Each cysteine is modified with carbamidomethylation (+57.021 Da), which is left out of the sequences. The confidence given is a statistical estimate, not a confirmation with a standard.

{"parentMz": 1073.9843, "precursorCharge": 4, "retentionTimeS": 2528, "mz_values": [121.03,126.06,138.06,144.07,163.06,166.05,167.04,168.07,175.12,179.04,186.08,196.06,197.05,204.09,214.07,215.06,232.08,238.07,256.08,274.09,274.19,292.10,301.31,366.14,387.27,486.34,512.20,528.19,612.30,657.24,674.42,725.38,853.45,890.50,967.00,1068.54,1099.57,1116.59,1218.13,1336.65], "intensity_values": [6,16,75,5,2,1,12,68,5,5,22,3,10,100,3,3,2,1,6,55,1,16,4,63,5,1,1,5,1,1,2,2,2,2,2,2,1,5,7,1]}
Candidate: LDAPTNLQFVN[Glycan:HexNAc4Hex5Fuc1NeuAc1]ETDSTVLVR selected as M+1
Estimated confidence: fairly high
Chemical formula: C176H287N31O91
Monoisotopic mass: 4290.8783 Da
Share of listed intensity explained: 85%
From protein: Fibronectin (FN1, P02751)
Protein's organism: Homo sapiens
Order taken from the database: L1-A3, P4-N6, F9-V10, N11-E12, T13-D14, S15-T16
What each peak is: oxonium HexNAc fragment at 138.06; oxonium HexNAc fragment at 144.07; oxonium HexNAc-2H2O at 168.07; y1 at 175.12; oxonium HexNAc-H2O at 186.08; oxonium HexNAc at 204.09; oxonium NeuAc-H2O at 274.09; y2 at 274.19; oxonium NeuAc at 292.10; oxonium HexHexNAc at 366.14; y3 at 387.27; y4 at 486.34; oxonium HexHexNAcFuc at 512.20; oxonium Hex2HexNAc at 528.19; b6 at 612.30; oxonium HexHexNAcNeuAc at 657.24; y6 at 674.42; b7 at 725.38; b8 at 853.45; y8 at 890.50; y17(2+) at 967.00; b10 at 1099.57; Y0(2+) at 1116.59; Y1(2+) at 1218.13

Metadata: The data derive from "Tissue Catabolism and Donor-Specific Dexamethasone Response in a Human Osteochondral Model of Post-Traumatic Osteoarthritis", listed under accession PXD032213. The sample under study is from Homo sapiens. Conditions of this sample: material: explant culture medium; clinical group: normal (Collins grade 0-1); treatment: mechanical injury + TNF-alpha/IL-6/sIL-6R; dose: 60% strain impact; 25 ng/mL TNF-alpha + 50 ng/mL IL-6 + 250 ng/mL sIL-6R; time: pooled medium days 3-21; medium: low-glucose phenol red-free DMEM. Protease for the digest: trypsin. Fragment spectra were generated by HCD and measured on Q Exactive HF-X.